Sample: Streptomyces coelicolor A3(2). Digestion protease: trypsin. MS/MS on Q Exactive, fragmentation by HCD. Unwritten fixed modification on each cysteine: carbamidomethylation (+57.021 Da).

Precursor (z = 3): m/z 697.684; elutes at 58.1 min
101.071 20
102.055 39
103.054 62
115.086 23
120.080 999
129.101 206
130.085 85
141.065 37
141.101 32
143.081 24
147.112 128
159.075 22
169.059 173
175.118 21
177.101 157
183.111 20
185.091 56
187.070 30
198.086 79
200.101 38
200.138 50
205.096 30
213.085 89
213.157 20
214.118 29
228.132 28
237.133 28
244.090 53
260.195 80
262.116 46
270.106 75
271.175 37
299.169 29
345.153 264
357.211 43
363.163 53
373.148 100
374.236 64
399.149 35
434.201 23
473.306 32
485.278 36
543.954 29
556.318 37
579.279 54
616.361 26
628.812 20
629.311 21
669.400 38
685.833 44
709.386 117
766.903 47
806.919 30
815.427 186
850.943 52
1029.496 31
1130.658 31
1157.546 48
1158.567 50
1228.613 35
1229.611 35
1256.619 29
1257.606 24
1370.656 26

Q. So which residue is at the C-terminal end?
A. Lysine, symbol K.

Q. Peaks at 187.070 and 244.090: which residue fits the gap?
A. Spacing 57.020 -> glycine (G), residue mass 57.021.

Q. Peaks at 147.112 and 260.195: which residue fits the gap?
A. Difference 113.083, in line with leucine or isoleucine (L/I) (residue mass 113.084).

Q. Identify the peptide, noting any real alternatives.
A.
1. EGGFAPDGETPRYLQVNLK (prob. 99%)

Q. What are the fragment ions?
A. 101.071: immonium Q | 102.055: a_1 | 120.080: immonium F | 129.101: y_1-H2O | 130.085: y_1-NH3 | 147.112: y_1 | 159.075: a_2 | 169.059: b_2-H2O | 177.101: int. GF-CO | 185.091: int. PD-CO | 187.070: b_2 | 200.138: int. QV-CO | 205.096: int. GF | 213.085: int. PD | 214.118: int. VN | 228.132: int. QV | 244.090: b_3 | 260.195: y_2 | 262.116: int. GGF | 270.106: int. PDG | 357.211: y_3-NH3 | 373.148: b_4-H2O | 374.236: y_3 | 399.149: int. PDGE | 473.306: y_4 | 616.361: y_10²⁺ | 709.386: y_12²⁺ | 766.903: y_13²⁺ | 806.919: y_14-NH3²⁺ | 815.427: y_14²⁺ | 850.943: y_15²⁺ | 1130.658: y_9
Probably co-isolated: AAGVVLLKPASPGTGVIAGGPVR, charge 3, m/z 696.41; its peaks: 143.081: b_2 | 175.118: y_1 | 200.101: b_3 | 299.169: b_4 | 485.278: y_5 | 556.318: y_6 | 669.400: y_7